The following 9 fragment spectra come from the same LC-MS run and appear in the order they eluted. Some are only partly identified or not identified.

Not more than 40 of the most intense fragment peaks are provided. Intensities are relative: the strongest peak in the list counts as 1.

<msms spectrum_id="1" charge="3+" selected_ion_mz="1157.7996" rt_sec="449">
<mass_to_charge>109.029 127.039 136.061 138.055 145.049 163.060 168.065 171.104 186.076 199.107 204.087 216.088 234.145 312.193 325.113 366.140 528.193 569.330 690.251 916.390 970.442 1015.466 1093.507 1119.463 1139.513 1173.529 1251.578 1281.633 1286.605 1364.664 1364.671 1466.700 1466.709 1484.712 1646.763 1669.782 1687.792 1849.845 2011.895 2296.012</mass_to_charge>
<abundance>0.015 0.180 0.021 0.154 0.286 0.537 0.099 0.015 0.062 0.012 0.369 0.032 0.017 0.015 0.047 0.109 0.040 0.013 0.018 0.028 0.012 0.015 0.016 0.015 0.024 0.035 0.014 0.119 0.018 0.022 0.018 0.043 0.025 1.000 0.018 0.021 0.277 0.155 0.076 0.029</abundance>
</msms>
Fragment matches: y2+ (234.145), y9+ (970.442), b2+ (199.107), b3+ (312.193), b6+ (569.330), HexNAc fragment oxonium (138.055), HexNAc-2H2O oxonium (168.065), HexNAc-H2O oxonium (186.076), HexNAc oxonium (204.087), HexHexNAc oxonium (366.140), Hex2HexNAc oxonium (528.193), Y0+ (1281.633), Y1+ (1484.712), Y2+ (1687.792), Y3+ (1849.845), Y4+ (2011.895)
Proposed peptides:
- TPIGTVSYN[+2188.7398]DSK picked at isotope +1 - 90%
Chemical formula: C137H224N16O86
Backbone bonds with an ion: 4 of 11
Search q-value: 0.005
Stretches of unproven order: T1-P2, G4-V6, S7-D10, S11-K12

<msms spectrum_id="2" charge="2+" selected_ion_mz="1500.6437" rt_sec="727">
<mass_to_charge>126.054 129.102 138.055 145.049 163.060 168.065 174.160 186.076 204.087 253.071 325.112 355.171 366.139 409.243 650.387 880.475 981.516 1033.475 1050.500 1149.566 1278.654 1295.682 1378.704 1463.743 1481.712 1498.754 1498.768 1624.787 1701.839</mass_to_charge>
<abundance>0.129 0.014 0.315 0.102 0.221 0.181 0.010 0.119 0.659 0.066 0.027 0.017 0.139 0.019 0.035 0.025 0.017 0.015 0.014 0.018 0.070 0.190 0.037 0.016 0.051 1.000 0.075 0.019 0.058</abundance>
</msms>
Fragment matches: y3+ (409.243), y5+ (650.387), y7+ (880.475), y8+ (981.516), b9+ (1050.500), b10+ (1149.566), y1-H2O+ (129.102), b9-NH3+ (1033.475), HexNAc fragment oxonium (138.055), HexNAc-2H2O oxonium (168.065), HexNAc-H2O oxonium (186.076), HexNAc oxonium (204.087), HexHexNAc oxonium (366.139), Y0+ (1295.682), Y1+ (1498.768), Y2+ (1701.839)
Proposed peptides:
- LSN[+1702.5813]TTELQYVK picked at isotope +2 - 90%
Chemical formula: C121H200N16O70
Backbone bonds with an ion: 6 of 10
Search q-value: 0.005
Stretches of unproven order: L1-N3, T5-E6, L7-Q8

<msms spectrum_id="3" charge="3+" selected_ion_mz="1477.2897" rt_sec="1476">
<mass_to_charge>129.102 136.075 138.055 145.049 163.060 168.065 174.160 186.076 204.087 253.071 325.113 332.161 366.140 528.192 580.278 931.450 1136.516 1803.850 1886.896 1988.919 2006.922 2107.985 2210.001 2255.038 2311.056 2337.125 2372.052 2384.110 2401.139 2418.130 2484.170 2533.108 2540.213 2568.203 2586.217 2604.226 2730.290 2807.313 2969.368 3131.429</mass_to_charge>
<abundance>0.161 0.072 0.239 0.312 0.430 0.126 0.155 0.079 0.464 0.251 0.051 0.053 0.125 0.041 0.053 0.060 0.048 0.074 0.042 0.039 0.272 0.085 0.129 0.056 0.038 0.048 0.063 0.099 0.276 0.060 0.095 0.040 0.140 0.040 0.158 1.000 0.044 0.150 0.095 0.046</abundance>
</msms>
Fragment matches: -
Proposed peptides: no reliable match

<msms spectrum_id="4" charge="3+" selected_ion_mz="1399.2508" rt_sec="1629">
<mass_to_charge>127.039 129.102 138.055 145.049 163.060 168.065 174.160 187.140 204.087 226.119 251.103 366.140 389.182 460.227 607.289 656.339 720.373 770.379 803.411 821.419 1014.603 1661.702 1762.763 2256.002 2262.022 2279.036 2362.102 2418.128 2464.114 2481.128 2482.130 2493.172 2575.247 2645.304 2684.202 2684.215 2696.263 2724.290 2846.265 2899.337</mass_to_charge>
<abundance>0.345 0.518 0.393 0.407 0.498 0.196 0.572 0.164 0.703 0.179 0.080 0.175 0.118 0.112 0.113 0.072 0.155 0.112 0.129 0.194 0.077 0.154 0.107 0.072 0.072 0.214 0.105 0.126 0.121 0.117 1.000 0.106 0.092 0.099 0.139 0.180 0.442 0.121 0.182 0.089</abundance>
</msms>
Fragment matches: -
Proposed peptides: unknown

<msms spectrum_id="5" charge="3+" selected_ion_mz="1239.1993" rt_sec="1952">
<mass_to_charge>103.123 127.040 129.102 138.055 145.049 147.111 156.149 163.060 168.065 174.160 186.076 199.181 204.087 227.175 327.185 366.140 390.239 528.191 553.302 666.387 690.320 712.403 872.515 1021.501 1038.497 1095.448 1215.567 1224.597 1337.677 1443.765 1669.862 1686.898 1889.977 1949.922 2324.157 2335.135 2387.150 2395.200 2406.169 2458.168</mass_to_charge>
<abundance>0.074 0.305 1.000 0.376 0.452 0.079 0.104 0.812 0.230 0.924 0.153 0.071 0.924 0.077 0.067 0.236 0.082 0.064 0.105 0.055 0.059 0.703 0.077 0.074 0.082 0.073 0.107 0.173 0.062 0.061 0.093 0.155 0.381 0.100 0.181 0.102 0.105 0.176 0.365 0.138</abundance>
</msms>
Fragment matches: y1+ (147.111), b2+ (227.175), b3+ (390.239), b4+ (553.302), b5+ (666.387), y1-H2O+ (129.102), a2+ (199.181), HexNAc fragment oxonium (138.055), HexNAc-2H2O oxonium (168.065), HexNAc-H2O oxonium (186.076), HexNAc oxonium (204.087), HexHexNAc oxonium (366.140), Hex2HexNAc oxonium (528.191), Y0+ (1686.898), Y1+ (1889.977)
Proposed peptides:
- IIYYLSVDN[+2026.6870]STTAVK picked at isotope +2 - 90%
Chemical formula: C153H249N19O85
Backbone bonds with an ion: 5 of 14
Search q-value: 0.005
Stretches of unproven order: S6-V14

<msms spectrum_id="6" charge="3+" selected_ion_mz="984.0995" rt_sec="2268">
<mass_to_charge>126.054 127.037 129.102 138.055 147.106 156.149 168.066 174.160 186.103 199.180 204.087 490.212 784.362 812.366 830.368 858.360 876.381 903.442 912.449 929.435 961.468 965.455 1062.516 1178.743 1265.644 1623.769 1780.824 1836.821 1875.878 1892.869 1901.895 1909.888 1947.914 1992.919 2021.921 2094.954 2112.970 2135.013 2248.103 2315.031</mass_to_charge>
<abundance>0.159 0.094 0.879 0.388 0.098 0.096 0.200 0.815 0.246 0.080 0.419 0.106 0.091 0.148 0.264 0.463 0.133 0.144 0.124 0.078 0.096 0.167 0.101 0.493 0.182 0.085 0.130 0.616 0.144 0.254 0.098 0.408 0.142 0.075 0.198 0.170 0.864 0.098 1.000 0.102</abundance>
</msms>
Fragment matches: -
Proposed peptides: unknown

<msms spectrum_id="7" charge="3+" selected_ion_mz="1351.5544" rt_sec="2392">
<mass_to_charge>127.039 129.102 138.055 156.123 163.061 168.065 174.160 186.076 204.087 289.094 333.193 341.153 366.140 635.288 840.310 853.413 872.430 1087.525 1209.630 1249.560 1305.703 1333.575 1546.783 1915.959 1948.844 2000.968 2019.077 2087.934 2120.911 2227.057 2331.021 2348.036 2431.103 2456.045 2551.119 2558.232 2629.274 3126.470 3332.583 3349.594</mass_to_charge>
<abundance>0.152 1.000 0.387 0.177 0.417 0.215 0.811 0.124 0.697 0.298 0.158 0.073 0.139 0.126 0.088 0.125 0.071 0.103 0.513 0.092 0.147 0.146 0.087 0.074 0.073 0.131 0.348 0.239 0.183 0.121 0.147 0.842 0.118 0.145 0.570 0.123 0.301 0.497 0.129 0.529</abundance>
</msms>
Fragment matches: y2+ (333.193), y6+ (853.413), y15+ (1948.844), y17+ (2120.911), y1-H2O+ (129.102), HexNAc fragment oxonium (138.055), HexNAc-2H2O oxonium (168.065), HexNAc-H2O oxonium (186.076), HexNAc oxonium (204.087), HexHexNAc oxonium (366.140), Y0+ (2348.036), Y1+ (2551.119)
Proposed peptides:
- NLTATSYDDDYHVYEIDWK carrying about 1705 Da of N-glycan of unsettled composition - 90%

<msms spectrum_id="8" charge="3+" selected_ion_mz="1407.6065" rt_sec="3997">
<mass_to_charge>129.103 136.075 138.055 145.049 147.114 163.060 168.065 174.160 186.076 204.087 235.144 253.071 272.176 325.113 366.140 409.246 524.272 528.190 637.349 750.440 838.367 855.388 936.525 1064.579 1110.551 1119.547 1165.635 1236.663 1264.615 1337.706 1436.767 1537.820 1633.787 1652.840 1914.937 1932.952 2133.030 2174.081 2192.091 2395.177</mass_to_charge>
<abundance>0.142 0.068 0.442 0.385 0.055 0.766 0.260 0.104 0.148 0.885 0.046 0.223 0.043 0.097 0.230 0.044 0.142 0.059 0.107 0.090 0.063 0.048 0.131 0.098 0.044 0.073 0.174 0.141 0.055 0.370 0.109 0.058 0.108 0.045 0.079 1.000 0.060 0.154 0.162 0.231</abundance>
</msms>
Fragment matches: y1+ (147.114), y3+ (409.246), y4+ (524.272), y5+ (637.349), y6+ (750.440), y7+ (936.525), y8+ (1064.579), y9+ (1165.635), y10+ (1236.663), y11+ (1337.706), y12+ (1436.767), y13+ (1537.820), y14+ (1652.840), b7+ (855.388), y1-H2O+ (129.103), b7-NH3+ (838.367), a2+ (235.144), HexNAc fragment oxonium (138.055), HexNAc-2H2O oxonium (168.065), HexNAc-H2O oxonium (186.076), HexNAc oxonium (204.087), HexHexNAc oxonium (366.140), Hex2HexNAc oxonium (528.190), Y0+ (2192.091), Y1+ (2395.177), imm. Y (136.075)
Proposed peptides:
- YVYNDTVTATQWLIDYVK plus an N-glycan near 2029 Da; its composition is open - 90%

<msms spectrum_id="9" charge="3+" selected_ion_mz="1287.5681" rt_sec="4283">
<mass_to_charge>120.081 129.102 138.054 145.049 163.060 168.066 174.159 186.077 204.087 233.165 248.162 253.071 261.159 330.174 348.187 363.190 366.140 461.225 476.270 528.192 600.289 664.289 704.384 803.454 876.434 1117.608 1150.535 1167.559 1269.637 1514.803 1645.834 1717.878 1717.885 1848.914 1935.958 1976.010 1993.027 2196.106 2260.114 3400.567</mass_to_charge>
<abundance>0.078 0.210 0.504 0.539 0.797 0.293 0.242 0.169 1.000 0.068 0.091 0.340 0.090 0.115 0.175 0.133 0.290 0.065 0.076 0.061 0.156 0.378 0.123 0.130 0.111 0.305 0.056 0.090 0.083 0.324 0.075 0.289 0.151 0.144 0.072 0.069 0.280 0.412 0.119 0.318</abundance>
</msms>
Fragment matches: y2+ (248.162), y3+ (363.190), y4+ (476.270), y6+ (704.384), y7+ (803.454), y10+ (1117.608), y14+ (1514.803), y15+ (1645.834), b2+ (261.159), b3+ (348.187), b8+ (876.434), y1-H2O+ (129.102), b4-H2O+ (461.225), a2+ (233.165), HexNAc fragment oxonium (138.054), HexNAc-2H2O oxonium (168.066), HexNAc-H2O oxonium (186.077), HexNAc oxonium (204.087), HexHexNAc oxonium (366.140), Hex2HexNAc oxonium (528.192), Y0+ (1993.027), Y1+ (2196.106), imm. F (120.081)
Proposed peptides:
- FISMPSNVSNIVDLLDTK plus an N-glycan near 1867 Da; its composition is open, taking the precursor as the M+1 isotope peak - 90%

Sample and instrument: Proteins were digested with trypsin.